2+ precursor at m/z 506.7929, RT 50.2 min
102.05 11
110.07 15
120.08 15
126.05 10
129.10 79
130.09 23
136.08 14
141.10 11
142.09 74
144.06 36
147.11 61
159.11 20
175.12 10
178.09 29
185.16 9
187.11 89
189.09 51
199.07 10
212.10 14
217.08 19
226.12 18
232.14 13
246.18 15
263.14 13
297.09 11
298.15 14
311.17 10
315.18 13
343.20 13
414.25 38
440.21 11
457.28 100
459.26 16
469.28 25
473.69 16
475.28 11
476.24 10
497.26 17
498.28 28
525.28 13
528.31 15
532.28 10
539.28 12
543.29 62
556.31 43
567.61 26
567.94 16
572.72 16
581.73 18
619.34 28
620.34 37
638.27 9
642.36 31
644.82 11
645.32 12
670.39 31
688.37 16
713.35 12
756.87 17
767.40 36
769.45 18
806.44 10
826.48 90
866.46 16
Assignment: K(cm)GVNVPNVK (confidence 0.75); alternatively another sequence or form (confidence 0.25)
Measured neutral mass: 1011.571 Da
Ion assignments: 129.10: y1-H2O+ | 130.09: y1-NH3+ | 147.11: y1+ | 159.11: a1+ | 226.12: b2-H2O+ | 246.18: y2+ | 311.17: NVP internal | 343.20: b3+ | 440.21: b4-NH3+ | 457.28: y4+ | 498.28: prec-NH3++ | 539.28: b5-NH3+ | 670.39: y6+ | 767.40: b7+ | 769.45: y7+ | 826.48: y8+ | 866.46: b8+

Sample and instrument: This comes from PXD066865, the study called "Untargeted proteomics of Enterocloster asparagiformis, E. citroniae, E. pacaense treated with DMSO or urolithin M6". The proteins were cleaved with trypsin. Instrument: Orbitrap Fusion.